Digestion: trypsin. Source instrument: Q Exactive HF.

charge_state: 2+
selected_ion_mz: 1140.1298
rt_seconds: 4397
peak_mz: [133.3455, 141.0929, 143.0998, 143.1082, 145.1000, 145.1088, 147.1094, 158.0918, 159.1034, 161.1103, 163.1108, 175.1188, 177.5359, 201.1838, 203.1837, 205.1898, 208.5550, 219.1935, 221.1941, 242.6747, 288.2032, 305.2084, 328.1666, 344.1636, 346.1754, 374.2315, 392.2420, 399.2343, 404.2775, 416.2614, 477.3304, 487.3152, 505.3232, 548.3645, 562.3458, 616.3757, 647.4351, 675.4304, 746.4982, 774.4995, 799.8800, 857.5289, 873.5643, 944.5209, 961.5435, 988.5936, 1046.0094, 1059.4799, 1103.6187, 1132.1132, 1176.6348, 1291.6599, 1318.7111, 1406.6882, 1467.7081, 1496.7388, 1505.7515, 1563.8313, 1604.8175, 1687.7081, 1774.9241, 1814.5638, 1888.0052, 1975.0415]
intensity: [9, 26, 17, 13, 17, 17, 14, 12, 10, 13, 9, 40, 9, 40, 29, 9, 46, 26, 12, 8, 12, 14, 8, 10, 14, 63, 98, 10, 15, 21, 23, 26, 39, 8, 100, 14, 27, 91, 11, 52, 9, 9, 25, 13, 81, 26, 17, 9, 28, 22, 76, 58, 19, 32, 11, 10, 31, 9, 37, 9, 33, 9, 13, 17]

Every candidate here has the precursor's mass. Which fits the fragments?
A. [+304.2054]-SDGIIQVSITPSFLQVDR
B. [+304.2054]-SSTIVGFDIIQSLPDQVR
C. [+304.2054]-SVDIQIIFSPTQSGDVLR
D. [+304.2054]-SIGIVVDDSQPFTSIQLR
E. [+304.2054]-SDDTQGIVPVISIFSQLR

Answer: D, [+304.2054]-SIGIVVDDSQPFTSIQLR. b and y ion matches: 4 for A, 4 for B, 5 for C, 22 for D and 6 for E.

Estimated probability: 0.99
What each peak is:
- 175.1188: y1
- 288.2032: y2
- 416.2614: y3
- 616.3757: y5
- 961.5435: y8
- 1176.6348: y10
- 1291.6599: y11
- 1406.6882: y12
- 1505.7515: y13
- 1604.8175: y14
- 1774.9241: y16
- 1888.0052: y17
- 944.5209: y17++
- 392.2420: b1
- 505.3232: b2
- 562.3458: b3
- 675.4304: b4
- 774.4995: b5
- 873.5643: b6
- 988.5936: b7
- 1103.6187: b8
- 1318.7111: b10
- 158.0918: y1-NH3
- 399.2343: y3-NH3
- 487.3152: b2-H2O
- 1975.0415: b16-NH3
- 477.3304: a2
- 647.4351: a4
- 328.1666: int PFT-H2O
- 346.1754: int PFT